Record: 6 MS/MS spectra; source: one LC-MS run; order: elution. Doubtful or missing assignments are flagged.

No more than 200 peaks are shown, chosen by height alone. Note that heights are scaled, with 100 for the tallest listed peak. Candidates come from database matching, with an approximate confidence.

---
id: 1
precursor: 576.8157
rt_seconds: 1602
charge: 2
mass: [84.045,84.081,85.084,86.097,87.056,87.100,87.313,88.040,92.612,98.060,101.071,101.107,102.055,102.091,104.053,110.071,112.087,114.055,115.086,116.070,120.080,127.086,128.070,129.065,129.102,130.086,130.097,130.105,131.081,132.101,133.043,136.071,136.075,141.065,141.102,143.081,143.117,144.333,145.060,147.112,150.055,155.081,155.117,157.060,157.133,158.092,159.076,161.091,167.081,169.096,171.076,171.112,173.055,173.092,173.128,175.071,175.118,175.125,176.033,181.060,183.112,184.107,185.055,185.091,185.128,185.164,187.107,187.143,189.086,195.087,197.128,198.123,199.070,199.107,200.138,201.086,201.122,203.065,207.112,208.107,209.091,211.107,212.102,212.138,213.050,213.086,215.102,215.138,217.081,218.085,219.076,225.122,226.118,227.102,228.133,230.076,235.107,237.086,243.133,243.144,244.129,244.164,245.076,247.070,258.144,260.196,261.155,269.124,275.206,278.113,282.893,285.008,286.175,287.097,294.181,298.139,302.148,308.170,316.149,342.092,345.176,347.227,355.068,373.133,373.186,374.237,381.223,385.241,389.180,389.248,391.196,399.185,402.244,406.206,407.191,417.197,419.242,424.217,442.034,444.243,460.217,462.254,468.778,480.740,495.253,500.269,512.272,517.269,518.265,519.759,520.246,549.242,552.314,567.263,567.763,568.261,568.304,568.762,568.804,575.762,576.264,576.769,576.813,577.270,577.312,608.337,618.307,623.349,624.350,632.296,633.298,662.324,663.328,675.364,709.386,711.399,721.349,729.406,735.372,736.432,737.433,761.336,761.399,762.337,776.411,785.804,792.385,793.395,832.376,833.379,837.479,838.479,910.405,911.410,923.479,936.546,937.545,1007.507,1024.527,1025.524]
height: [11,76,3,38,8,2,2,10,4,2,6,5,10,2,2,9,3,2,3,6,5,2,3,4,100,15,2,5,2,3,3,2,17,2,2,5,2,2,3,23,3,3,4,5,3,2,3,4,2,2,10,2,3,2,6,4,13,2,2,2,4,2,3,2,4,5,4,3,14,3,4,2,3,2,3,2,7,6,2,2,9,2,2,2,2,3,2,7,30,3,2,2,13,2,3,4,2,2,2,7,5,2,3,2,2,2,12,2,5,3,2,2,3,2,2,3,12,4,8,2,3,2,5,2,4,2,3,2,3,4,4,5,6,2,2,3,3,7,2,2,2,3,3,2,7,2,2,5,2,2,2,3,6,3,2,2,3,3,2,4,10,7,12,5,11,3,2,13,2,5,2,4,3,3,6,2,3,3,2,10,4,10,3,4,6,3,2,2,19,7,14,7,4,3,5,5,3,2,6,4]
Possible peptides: no reliable match

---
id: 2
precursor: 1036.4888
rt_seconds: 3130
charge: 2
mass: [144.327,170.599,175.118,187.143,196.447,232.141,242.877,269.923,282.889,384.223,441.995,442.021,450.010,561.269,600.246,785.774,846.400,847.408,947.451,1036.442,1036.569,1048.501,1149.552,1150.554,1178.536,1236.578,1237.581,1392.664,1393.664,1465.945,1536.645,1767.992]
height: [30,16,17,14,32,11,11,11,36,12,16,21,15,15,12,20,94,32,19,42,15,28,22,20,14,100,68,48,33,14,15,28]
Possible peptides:
* TLDEGYGVSTTTPSTSNANR at M+1 | 90%
Chemical formula: C84H135N25O36
Calculated monoisotopic mass: 2069.9502 Da
Identified fragments: 175.118 y1, 187.143 a2, 561.269 y5, 846.400 y8, 847.408 y8 isotope, 947.451 y9, 1048.501 y10, 1149.552 y11, 1150.554 y11 isotope, 1236.578 y12, 1237.581 y12 isotope, 1392.664 y14, 1393.664 y14 isotope

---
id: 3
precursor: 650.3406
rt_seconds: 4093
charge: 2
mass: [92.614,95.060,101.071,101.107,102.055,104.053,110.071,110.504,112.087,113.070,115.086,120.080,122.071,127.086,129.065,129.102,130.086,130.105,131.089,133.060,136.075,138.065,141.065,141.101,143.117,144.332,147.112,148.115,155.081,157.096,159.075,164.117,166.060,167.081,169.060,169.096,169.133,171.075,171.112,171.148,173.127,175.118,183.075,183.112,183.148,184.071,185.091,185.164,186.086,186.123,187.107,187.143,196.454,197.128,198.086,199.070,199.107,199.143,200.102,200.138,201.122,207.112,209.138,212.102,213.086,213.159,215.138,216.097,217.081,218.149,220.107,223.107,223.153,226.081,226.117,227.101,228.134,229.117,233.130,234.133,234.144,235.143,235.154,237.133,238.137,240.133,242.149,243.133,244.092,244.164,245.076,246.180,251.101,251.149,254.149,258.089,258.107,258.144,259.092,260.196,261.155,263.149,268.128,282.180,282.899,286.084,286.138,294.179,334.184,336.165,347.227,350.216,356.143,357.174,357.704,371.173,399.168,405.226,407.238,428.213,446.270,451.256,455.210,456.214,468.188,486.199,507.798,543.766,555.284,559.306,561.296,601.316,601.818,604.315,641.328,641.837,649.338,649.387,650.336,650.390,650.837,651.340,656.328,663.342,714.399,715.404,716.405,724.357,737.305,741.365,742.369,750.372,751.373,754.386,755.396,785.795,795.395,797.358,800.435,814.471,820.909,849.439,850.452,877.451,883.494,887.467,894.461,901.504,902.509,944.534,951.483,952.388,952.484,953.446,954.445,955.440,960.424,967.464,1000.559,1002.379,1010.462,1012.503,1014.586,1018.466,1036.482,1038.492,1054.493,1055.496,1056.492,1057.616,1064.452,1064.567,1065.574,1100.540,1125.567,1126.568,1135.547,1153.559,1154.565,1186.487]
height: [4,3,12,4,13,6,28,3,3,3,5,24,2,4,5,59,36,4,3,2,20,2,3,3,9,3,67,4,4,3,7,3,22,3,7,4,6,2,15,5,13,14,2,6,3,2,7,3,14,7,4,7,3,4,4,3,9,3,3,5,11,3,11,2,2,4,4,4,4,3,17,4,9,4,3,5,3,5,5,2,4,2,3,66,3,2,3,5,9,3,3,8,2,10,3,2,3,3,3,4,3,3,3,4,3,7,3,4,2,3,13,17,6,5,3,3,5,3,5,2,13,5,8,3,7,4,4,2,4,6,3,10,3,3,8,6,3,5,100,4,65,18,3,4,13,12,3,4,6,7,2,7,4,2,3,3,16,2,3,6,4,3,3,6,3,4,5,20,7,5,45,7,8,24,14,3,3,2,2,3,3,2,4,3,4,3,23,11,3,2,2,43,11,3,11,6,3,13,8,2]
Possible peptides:
* C(pyrocam)AALSVRPDTVK | 70%
Identified fragments: 101.107 imm K, 112.087 imm R-NH3, 129.102 y1-H2O, 130.086 y1-NH3, 130.105 y1-H2O isotope, 131.089 y1-NH3 isotope, 147.112 y1, 148.115 y1 isotope, 246.180 y2, 258.089 a3, 286.084 b3, 347.227 y3, 371.173 a4, 399.168 b4, 451.256 y8++, 468.188 b5-H2O, 486.199 b5, 507.798 y9++, 559.306 y5, 641.328 prec-H2O++, 650.336 prec++, 650.837 prec++ isotope, 651.340 prec++ 2nd isotope, 741.365 b7, 742.369 b7 isotope, 814.471 y7, 883.494 y8-H2O, 901.504 y8, 902.509 y8 isotope, 953.446 b9, 954.445 b9 isotope, 955.440 b9 2nd isotope, 1014.586 y9, 1036.482 b10-H2O, 1054.493 b10, 1055.496 b10 isotope, 1056.492 b10 2nd isotope, 1125.567 a11, 1126.568 a11 isotope, 1135.547 b11-H2O, 1153.559 b11, 1154.565 b11 isotope

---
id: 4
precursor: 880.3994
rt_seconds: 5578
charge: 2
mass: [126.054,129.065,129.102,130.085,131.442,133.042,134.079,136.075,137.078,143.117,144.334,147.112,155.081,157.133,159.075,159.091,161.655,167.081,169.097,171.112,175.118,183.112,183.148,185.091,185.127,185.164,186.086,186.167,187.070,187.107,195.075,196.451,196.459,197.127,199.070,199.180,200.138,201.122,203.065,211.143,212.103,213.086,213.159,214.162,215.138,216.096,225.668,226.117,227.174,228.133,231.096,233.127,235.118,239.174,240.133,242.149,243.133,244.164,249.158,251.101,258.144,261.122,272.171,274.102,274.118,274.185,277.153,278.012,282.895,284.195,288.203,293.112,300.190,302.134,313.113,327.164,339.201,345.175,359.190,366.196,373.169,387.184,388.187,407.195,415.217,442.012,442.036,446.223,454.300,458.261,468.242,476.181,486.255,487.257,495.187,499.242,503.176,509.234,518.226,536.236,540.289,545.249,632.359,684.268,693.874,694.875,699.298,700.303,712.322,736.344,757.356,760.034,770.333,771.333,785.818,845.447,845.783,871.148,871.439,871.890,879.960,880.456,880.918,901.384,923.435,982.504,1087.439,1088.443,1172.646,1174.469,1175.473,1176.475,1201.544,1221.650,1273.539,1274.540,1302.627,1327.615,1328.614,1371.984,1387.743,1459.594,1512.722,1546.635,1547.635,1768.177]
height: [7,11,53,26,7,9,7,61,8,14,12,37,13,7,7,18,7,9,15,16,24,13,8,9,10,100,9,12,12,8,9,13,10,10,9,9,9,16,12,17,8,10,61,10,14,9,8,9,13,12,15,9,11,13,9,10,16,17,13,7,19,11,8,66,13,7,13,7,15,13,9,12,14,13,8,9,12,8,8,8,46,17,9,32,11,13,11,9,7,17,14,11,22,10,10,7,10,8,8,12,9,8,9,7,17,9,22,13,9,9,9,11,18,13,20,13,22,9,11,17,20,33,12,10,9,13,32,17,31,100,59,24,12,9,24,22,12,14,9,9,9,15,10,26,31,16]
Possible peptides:
* LVSDAVSGEMAYEMEK at M+1 | 99%
Chemical formula: C74H119N17O28S2
Calculated monoisotopic mass: 1757.7852 Da
Identified fragments: 129.102 y1-H2O, 130.085 y1-NH3, 136.075 imm Y, 137.078 imm Y isotope, 147.112 y1, 185.164 a2, 186.167 a2 isotope, 213.159 b2, 214.162 b2 isotope, 258.144 y2-H2O, 274.102 int SDA, 300.190 b3, 302.134 int VSD, 373.169 int VSDA, 407.195 y3, 415.217 b4, 458.261 a5, 468.242 b5-H2O, 486.255 b5, 487.257 b5 isotope, 495.187 int EMAY, 518.226 y4-H2O, 536.236 y4, 699.298 y5, 700.303 y5 isotope, 770.333 y6, 771.333 y6 isotope, 1087.439 y9, 1088.443 y9 isotope, 1174.469 y10, 1175.473 y10 isotope, 1176.475 y10 2nd isotope, 1273.539 y11, 1274.540 y11 isotope, 1459.594 y13, 1546.635 y14, 1547.635 y14 isotope

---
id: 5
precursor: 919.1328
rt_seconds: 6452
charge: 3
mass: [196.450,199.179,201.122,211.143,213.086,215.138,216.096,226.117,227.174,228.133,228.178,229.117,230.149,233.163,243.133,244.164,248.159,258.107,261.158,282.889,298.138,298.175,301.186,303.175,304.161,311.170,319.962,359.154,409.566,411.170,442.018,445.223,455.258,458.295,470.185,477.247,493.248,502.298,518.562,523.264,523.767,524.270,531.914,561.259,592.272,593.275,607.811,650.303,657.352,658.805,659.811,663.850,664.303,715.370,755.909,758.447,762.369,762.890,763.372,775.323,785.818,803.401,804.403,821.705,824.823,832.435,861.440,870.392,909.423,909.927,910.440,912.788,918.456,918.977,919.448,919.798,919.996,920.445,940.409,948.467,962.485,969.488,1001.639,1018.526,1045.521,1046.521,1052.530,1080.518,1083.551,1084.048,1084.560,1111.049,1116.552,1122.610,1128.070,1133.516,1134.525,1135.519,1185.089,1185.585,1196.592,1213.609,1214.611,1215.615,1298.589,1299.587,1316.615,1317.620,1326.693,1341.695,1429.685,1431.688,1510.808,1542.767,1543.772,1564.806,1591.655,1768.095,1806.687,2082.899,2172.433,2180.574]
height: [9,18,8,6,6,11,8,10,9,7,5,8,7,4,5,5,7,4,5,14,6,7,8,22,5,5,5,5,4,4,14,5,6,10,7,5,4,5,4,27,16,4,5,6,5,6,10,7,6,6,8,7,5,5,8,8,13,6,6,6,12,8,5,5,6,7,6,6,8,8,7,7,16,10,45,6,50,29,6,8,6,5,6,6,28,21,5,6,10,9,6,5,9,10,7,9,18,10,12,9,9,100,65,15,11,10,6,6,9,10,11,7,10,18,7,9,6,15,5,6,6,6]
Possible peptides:
* KTPQPSQFDAESILPAPSVTGSVDGAR | 90%
Chemical formula: C119H191N33O42
Calculated monoisotopic mass: 2754.3824 Da
Identified fragments: 228.133 b4++, 230.149 b2, 303.175 y3, 311.170 b6-H2O++, 359.154 int GSVD, 455.258 b4, 523.264 y11++, 523.767 y11++ isotope, 524.270 y11++ 2nd isotope, 658.805 b12++, 663.850 y14++, 762.369 y8, 762.890 b14-H2O++, 763.372 y8 isotope, 861.440 y9, 948.467 y10, 1045.521 y11, 1046.521 y11 isotope, 1111.049 b22-H2O++, 1116.552 y12, 1196.592 y13-NH3, 1213.609 y13, 1214.611 y13 isotope, 1215.615 y13 2nd isotope, 1298.589 b12-H2O, 1299.587 b12-H2O isotope, 1316.615 b12, 1317.620 b12 isotope, 1326.693 y14, 1429.685 b13, 1542.767 b14, 1543.772 b14 isotope

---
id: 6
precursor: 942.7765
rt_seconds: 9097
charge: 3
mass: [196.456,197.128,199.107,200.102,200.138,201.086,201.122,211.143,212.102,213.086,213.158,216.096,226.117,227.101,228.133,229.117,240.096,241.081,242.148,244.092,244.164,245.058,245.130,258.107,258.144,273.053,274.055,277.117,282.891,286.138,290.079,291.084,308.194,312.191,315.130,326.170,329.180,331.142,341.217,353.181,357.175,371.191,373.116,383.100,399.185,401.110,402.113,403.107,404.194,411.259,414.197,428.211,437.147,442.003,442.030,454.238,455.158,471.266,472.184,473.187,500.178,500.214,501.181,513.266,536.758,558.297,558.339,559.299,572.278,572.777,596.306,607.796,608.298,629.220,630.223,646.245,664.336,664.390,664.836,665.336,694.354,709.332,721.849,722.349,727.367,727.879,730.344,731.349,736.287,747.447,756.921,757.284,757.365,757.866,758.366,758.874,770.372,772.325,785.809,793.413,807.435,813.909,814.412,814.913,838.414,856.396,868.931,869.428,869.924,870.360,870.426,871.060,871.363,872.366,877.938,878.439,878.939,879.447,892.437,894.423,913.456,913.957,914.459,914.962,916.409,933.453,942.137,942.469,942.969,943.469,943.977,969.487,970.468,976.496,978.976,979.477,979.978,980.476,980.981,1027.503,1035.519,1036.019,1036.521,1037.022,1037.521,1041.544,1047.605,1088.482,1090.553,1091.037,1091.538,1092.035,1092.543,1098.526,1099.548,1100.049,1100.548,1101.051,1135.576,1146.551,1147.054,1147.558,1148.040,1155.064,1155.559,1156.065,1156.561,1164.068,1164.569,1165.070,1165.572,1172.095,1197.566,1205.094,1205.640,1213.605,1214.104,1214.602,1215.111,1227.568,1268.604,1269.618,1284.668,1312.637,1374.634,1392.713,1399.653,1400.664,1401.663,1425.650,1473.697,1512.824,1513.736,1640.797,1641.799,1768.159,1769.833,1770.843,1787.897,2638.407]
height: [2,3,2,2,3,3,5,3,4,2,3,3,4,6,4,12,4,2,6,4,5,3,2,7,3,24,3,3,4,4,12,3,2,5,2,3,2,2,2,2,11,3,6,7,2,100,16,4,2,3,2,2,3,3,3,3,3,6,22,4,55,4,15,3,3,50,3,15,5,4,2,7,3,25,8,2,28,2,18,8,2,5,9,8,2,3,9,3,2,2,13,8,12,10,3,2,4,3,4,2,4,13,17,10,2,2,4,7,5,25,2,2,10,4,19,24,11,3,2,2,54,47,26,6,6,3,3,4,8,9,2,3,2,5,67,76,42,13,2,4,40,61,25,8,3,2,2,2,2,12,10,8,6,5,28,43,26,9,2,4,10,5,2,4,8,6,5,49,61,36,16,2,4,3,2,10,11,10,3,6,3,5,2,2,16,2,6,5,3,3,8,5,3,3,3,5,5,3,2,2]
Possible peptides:
* C(pyrocam)EQVEQLMAQLADLAARGEGDSPQAR | 75%
Identified fragments: 200.102 int AQ, 200.138 int QV-CO, 201.122 int VE-CO, 226.117 int PQ, 228.133 int QV, 229.117 int VE, 240.096 int EQ-H2O, 242.148 int QL, 244.092 int GEG, 245.058 a2, 245.130 int LM, 258.107 int EQ, 273.053 b2, 274.055 b2 isotope, 331.142 int MAQ, 353.181 int EQL-H2O, 357.175 int EQV, 371.191 int EQL, 373.116 a3, 383.100 b3-H2O, 401.110 b3, 402.113 b3 isotope, 428.211 int QLAD, 454.238 y4-NH3, 471.266 y4, 472.184 a4, 473.187 a4 isotope, 500.178 b4, 501.181 b4 isotope, 536.758 y10++, 558.297 y5, 559.299 y5 isotope, 572.278 y11++, 572.777 y11++ isotope, 607.796 y12++, 608.298 y12++ isotope, 629.220 b5, 630.223 b5 isotope, 664.336 y13++, 664.836 y13++ isotope, 665.336 y13++ 2nd isotope, 721.849 y14++, 722.349 y14++ isotope, 730.344 y7, 731.349 y7 isotope, 757.284 b6, 757.365 y15++, 757.866 y15++ isotope, 758.366 y15++ 2nd isotope, 758.874 y15++ 3rd isotope, 813.909 y16++, 814.412 y16++ isotope, 814.913 y16++ 2nd isotope, 868.931 y17-H2O++, 869.428 y17-NH3++, 869.924 y17-NH3++ isotope, 870.360 b7, 870.426 y17-NH3++ 2nd isotope, 871.363 b7 isotope, 872.366 b7 2nd isotope, 877.938 y17++, 878.439 y17++ isotope, 878.939 y17++ 2nd isotope, 879.447 y17++ 3rd isotope, 913.456 y18++, 913.957 y18++ isotope, 914.459 y18++ 2nd isotope, 914.962 y18++ 3rd isotope, 916.409 y9, 970.468 y19-NH3++, 978.976 y19++, 979.477 y19++ isotope, 979.978 y19++ 2nd isotope, 980.476 y19++ 3rd isotope, 1035.519 y20++, 1036.019 y20++ isotope, 1036.521 y20++ 2nd isotope, 1037.022 y20++ 3rd isotope, 1091.037 y21-NH3++, 1091.538 y21-NH3++ isotope, 1092.035 y21-NH3++ 2nd isotope, 1092.543 y21-NH3++ 3rd isotope, 1099.548 y21++, 1100.049 y21++ isotope, 1100.548 y21++ 2nd isotope, 1101.051 y21++ 3rd isotope, 1155.064 y22-H2O++, 1155.559 y22-NH3++, 1156.065 y22-NH3++ isotope, 1156.561 y22-NH3++ 2nd isotope, 1164.068 y22++, 1164.569 y22++ isotope, 1165.070 y22++ 2nd isotope, 1165.572 y22++ 3rd isotope, 1205.094 y23-NH3++, 1213.605 y23++, 1214.104 y23++ isotope, 1214.602 y23++ 2nd isotope, 1215.111 y23++ 3rd isotope, 1513.736 y15

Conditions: The origin of the sample is Sparus aurata. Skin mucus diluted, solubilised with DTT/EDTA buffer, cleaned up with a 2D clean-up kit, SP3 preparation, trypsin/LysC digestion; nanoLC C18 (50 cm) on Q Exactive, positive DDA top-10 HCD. The sample: material: skin mucus; treatment: repeated net-handling. Digestion protease: trypsin. The data come from Q Exactive.